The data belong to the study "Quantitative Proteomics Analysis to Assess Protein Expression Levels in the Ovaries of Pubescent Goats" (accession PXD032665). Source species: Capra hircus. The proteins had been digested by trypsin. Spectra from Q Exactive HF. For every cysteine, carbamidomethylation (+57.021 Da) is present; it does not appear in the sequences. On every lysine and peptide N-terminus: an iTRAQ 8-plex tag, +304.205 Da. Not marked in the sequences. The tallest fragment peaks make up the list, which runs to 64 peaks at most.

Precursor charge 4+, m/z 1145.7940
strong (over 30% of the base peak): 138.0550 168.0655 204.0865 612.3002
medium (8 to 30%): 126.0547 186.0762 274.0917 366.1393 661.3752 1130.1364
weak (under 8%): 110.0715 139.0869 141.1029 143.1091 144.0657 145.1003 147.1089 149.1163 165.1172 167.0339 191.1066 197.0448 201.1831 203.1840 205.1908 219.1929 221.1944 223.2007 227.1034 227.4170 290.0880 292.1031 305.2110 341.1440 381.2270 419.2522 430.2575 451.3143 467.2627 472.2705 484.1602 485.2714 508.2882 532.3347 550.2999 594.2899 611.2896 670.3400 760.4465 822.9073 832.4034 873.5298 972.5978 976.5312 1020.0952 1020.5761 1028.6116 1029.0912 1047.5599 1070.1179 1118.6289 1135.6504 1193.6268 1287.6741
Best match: unknown
Precursor neutral mass: 4579.147 Da